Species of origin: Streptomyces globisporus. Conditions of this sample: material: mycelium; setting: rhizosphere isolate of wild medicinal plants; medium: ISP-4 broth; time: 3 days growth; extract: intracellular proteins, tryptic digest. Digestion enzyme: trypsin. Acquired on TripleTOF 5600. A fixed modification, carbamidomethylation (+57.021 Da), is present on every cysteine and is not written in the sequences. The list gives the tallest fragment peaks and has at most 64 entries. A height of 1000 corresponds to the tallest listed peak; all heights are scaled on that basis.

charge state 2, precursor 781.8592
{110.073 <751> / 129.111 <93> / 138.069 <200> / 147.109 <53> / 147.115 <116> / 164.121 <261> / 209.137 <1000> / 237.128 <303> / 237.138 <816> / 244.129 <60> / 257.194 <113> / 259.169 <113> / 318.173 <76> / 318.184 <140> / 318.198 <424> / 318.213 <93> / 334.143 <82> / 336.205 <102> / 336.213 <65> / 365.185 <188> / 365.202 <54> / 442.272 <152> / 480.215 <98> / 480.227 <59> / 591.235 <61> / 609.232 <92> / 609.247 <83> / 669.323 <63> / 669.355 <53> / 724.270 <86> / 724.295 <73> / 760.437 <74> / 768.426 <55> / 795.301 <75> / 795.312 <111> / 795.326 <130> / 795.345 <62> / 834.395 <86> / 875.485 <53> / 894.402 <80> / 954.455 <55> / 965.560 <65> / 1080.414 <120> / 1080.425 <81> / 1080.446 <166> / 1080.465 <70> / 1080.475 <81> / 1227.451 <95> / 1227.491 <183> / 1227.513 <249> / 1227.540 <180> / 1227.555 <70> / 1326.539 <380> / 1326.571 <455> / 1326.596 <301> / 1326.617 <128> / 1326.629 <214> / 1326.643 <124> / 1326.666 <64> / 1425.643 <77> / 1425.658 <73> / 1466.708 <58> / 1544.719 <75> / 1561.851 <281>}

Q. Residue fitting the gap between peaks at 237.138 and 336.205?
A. Difference 99.067, in line with valine (V) (residue mass 99.068).

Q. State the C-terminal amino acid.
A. K (lysine).

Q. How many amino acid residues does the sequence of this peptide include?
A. 14 residues.

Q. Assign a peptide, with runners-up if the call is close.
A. HVVFGEVADEDSMK (secure)

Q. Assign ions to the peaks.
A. {"110.07": "H immonium", "147.12": "y1", "209.14": "a2", "237.14": "b2", "318.20": "b3-H2O", "336.21": "b3", "365.19": "y3", "480.22": "y4", "591.24": "y5-H2O", "609.25": "y5", "669.32": "b6", "724.27": "y6", "795.31": "y7", "894.40": "y8", "954.46": "b9", "1080.45": "y10", "1227.51": "y11", "1326.60": "y12", "1425.66": "y13"}

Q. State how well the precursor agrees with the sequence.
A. We calculate m/z 781.8614, so the error is -2.8 ppm.

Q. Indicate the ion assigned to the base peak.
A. m/z: 209.137 | Ion: a2 | Description: the first 2 residues (HV), charge 1+, minus CO

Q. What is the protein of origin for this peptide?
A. Peptidyl-prolyl cis-trans isomerase (SGL43_04287, A0ABM9H0Y1), residues 125 to 138 (other genes whose proteins hold it: 2).

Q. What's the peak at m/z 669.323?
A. The ion b6 gives the peak at m/z 669.323; it corresponds to the first 6 residues (HVVFGE), charge 1+.